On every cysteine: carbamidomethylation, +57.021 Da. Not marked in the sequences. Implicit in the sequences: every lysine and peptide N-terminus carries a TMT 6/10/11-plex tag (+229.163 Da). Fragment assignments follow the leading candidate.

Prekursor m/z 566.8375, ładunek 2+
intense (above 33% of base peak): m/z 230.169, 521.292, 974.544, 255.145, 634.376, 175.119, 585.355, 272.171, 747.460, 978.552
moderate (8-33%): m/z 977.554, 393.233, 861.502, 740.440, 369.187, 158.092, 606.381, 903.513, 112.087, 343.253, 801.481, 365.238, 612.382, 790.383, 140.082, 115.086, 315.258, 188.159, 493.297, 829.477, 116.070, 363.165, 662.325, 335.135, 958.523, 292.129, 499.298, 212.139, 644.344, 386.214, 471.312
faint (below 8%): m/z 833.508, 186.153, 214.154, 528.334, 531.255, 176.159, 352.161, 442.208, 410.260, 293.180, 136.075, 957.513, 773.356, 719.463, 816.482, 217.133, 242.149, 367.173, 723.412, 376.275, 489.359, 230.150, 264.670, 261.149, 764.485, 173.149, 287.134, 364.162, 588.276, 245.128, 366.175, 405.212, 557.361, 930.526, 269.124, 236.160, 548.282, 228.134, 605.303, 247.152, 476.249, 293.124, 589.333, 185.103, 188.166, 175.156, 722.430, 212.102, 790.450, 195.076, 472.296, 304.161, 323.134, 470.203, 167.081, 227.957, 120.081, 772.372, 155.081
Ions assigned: {"112.087": "imm R-NH3", "136.075": "imm Y", "158.092": "y1-NH3", "175.119": "y1", "212.102": "internal-NP", "214.154": "internal-QI-CO", "228.134": "internal-LN", "230.169": "intact tag", "242.149": "internal-QI", "255.145": "y2-NH3", "272.171": "y2", "365.238": "a1", "369.187": "y3-NH3", "386.214": "y3", "393.233": "b1", "493.297": "a2", "499.298": "y4", "521.292": "b2", "606.381": "a3", "612.382": "y5", "634.376": "b3", "719.463": "a4", "723.412": "y6-NH3", "740.440": "y6", "747.460": "b4", "833.508": "a5", "861.502": "b5"}
Possible sequences:
1) YQILNPR	0.99
Modifications: only the fixed ones
Molecular formula: C49[13C]4H86N13[15N]O13
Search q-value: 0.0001
Organism: Drosophila melanogaster
Precursor neutral mass: 1131.660 Da
Order not shown by the fragments: none

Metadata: Origin (species): Drosophila melanogaster. Conditions of this sample: material: embryos; time: 18-24 h after egg laying; extract: anti-HA immunoprecipitation; mixed conditions: BRWD3-HA IP and Oregon-R control IP, 3 replicates each. Cleaved with trypsin. The instrument in this experiment was Orbitrap Fusion; ions were fragmented by HCD.